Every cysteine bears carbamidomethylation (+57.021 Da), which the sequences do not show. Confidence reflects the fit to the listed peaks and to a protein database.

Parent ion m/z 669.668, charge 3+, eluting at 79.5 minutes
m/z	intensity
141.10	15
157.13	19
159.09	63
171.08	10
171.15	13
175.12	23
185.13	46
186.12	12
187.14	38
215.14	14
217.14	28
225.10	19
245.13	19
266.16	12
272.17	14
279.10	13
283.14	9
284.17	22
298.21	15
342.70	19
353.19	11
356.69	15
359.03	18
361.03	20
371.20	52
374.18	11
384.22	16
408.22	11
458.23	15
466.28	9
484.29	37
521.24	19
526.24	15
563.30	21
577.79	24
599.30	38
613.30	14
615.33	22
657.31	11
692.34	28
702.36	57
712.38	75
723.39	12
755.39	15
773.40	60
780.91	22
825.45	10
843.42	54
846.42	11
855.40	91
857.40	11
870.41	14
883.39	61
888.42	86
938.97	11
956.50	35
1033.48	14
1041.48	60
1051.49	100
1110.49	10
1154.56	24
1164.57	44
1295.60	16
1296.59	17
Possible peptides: {"MGKGPQIMLYDASMISHK": "99%"}
Modifications: none
Calculated monoisotopic mass: 2005.9788 Da
Explained intensity: 54%
Bond coverage: 12 of 17
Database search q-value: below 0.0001
From protein: YsdC (BATR1942_12190, A0ABN3ZCD1)
Taxon: Bacillus atrophaeus
Measured neutral mass: 2005.982 Da
Order not shown by the fragments: M1-G4, P5-Q6, H17-K18
Annotated peaks: internal GK at 186.12; internal IM-CO at 217.14; internal SH at 225.10; internal IM at 245.13; y2-H2O at 266.16; internal YD at 279.10; internal GPQ at 283.14; y2 at 284.17; y3-H2O at 353.19; b7^2 at 356.69; y3 at 371.20; b4 at 374.18; y4-H2O at 466.28; y4 at 484.29; y9^2 at 526.24; b6 at 599.30; y5 at 615.33; y6 at 702.36; b7 at 712.38; y7-H2O at 755.39; y7 at 773.40; b8 at 843.42; y8-H2O at 870.41; y8 at 888.42; b9 at 956.50; y9-H2O at 1033.48; y9 at 1051.49; y10 at 1164.57; y11 at 1295.60; y11 isotope at 1296.59

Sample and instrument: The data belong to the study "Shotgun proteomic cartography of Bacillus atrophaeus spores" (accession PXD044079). The material is from Bacillus atrophaeus ATCC 9372. The proteins had been digested by trypsin. For these measurements the instrument was Q Exactive HF.